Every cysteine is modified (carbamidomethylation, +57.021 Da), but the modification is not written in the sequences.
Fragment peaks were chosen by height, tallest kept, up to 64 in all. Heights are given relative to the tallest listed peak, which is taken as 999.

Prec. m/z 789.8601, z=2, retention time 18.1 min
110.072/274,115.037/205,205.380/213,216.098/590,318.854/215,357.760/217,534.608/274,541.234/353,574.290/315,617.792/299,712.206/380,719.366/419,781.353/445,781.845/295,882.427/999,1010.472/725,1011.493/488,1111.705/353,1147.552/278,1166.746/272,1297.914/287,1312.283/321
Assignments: 110.072 imm H, 216.098 b2, 617.792 y10++, 719.366 y6, 781.353 p-NH3++, 882.427 y7, 1147.552 y9
Ranked matches:
* SQESHQYQTEVSR (firm)
Elemental formula: C64H99N21O26; Calculated monoisotopic mass: 1577.7070 Da; Mass error: -0.9 ppm; Backbone bonds with an ion: 5 of 12; Protein: Putative heat shock protein 90 (TGGT1_244560, S7VTT7); Precursor neutral mass: 1577.706 Da; Stretches of unproven order: S1-Q2, H5-Q6, Q8-R13

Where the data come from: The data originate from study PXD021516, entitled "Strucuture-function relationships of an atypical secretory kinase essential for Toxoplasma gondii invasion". The biological source of the sample is Toxoplasma gondii GT1. The enzyme used for digestion was trypsin. For these measurements the instrument was Q Exactive Plus.